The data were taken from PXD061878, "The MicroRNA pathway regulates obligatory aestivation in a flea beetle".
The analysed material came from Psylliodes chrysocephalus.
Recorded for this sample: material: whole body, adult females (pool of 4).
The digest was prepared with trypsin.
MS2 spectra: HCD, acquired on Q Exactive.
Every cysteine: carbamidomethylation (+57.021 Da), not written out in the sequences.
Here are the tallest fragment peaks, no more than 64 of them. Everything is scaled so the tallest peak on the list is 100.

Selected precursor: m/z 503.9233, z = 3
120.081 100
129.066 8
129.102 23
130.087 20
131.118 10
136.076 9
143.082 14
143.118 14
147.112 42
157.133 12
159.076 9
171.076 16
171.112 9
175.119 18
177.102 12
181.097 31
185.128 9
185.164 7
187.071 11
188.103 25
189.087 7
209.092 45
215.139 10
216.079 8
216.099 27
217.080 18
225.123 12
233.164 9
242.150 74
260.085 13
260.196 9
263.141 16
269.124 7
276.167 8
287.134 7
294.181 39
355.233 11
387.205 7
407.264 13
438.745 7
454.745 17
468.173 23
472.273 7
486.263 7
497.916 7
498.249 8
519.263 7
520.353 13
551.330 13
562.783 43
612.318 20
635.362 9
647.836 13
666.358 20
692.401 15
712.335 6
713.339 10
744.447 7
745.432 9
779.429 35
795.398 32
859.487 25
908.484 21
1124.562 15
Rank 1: NTAVSEIEDTFKR
Certainty: 0.99
Formula: C64H104N18O24
Theoretical neutral mass: 1508.7471 Da
Precursor error: +0.7 ppm
Bonds covered: 9 of 12
Precursor neutral mass: 1508.748 Da
Order taken from the database: N1-T2, T10-K12
Matched peaks:
* 175.119 = y1
* 551.330 = y4
* 276.167 = y4^2+
* 666.358 = y5
* 795.398 = y6
* 908.484 = y7
* 454.745 = y7^2+
* 519.263 = y8^2+
* 1124.562 = y9
* 562.783 = y9^2+
* 612.318 = y10^2+
* 647.836 = y11^2+
* 216.099 = b2
* 287.134 = b3
* 269.124 = b3-H2O
* 188.103 = a2
* 497.916 = precursor-H2O^3+
* 498.249 = precursor-NH3^3+
* 120.081 = imm(F)